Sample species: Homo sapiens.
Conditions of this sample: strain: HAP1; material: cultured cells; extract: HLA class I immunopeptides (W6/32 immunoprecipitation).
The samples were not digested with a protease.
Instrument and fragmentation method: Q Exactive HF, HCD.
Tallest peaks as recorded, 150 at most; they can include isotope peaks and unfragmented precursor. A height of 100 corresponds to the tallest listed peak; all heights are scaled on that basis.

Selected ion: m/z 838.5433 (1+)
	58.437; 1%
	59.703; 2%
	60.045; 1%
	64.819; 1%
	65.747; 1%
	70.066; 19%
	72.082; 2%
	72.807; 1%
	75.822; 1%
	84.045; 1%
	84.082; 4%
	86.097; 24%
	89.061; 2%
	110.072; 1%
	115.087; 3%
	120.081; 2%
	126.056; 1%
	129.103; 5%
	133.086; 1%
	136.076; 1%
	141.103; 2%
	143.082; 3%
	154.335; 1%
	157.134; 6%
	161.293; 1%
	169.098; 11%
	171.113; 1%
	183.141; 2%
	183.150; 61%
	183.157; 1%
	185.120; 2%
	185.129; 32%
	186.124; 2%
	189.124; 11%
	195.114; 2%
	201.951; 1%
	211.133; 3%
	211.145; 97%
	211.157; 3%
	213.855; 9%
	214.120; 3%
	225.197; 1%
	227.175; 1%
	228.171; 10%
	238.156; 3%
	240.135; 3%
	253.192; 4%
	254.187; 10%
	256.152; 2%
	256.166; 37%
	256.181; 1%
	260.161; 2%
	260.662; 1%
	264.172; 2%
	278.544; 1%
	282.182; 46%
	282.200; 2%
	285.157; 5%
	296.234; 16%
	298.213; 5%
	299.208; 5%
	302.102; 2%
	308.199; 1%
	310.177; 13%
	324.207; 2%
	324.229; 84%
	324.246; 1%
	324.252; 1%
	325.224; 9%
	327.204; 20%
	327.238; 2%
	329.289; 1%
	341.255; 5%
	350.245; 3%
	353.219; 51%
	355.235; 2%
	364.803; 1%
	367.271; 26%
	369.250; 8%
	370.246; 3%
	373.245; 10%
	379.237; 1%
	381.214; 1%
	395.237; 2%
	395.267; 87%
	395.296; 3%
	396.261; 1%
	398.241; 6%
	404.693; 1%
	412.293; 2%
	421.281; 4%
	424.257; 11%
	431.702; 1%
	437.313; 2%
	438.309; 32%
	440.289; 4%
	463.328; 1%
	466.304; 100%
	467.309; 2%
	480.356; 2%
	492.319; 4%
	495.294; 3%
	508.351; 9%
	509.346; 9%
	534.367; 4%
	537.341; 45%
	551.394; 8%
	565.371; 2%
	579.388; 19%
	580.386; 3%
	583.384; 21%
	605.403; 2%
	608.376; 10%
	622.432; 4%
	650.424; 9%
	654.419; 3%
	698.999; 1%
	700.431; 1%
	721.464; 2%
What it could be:
1. AIAPIIAAV (0.99)
Mods: none | Calculated mass: 837.5324 Da | Mass error: +4.3 ppm | Cleavages seen: 7 of 8 | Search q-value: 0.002 | Organism: Homo sapiens | Neutral mass: 837.536 Da | Stretches of unproven order: A1-I2
Fragment ions: 466.304 b5, 395.267 int IAPI, 324.229 int PII, 353.219 b4, 282.182 int IAP, 256.166 b3, 438.309 a5, 185.129 b2, 86.097 immonium L/I, 583.384 y6, 70.066 immonium P, 579.388 b6, 189.124 y2, 228.171 a3, 373.245 y4, 650.424 b7, 325.224 a4, 551.394 a6, 369.250 int IIAA, 157.134 a2, 298.213 int IIA, 622.432 a7, 654.419 y7, 580.386 b6 13C, 721.464 b8, 260.161 y3, 355.235 y4-H2O, 72.082 immonium V, 467.309 b5 13C, 171.113 y2-H2O